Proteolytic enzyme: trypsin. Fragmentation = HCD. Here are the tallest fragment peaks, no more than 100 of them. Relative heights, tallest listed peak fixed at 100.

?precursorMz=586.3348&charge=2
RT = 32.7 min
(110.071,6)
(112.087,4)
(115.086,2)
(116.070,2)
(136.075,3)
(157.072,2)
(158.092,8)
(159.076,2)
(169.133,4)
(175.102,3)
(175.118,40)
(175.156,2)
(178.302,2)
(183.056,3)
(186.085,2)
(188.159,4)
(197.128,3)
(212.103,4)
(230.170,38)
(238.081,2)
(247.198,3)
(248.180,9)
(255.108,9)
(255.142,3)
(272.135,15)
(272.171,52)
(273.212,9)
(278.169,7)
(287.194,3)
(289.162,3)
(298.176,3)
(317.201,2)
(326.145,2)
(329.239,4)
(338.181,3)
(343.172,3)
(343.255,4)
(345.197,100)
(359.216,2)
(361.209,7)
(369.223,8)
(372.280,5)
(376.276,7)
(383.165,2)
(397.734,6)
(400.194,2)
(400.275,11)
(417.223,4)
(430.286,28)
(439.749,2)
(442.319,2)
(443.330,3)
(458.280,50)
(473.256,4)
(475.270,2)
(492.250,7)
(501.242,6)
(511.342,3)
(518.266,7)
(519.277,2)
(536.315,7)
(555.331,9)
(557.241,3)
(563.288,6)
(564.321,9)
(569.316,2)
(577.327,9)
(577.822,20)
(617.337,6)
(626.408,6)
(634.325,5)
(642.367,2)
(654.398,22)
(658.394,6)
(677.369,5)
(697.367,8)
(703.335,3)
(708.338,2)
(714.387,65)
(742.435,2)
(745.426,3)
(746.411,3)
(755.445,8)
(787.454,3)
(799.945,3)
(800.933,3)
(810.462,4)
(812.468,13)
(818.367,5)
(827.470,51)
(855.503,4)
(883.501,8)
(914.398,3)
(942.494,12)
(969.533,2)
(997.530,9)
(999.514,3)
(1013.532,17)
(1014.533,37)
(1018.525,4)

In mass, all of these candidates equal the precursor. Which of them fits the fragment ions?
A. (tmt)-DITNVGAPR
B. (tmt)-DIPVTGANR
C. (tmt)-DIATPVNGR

(tmt)-DIPVTGANR, option B. Ion types: b and y; matched: 6 for A, 14 for B and 5 for C.

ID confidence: high, 99%
Peaks accounted for:
- 112.09: Imm-R-NH3
- 158.09: y1-NH3
- 159.08: int(TG)
- 169.13: int(PV-CO)
- 175.12: y1
- 186.09: int(AN)
- 197.13: int(PV)
- 230.17: tag ion
- 272.14: y2-NH3
- 289.16: y2
- 298.18: int(PVT)
- 317.20: a1
- 343.17: y3-NH3
- 345.20: b1
- 400.19: y4-NH3
- 417.22: y4
- 430.29: a2
- 458.28: b2
- 501.24: y5-NH3
- 518.27: y5
- 555.33: b3
- 577.33: parent-H2O 2+
- 577.82: parent-NH3 2+
- 617.34: y6
- 626.41: a4
- 654.40: b4
- 697.37: y7-NH3
- 714.39: y7
- 755.45: b5
- 812.47: b6
- 827.47: y8
- 883.50: b7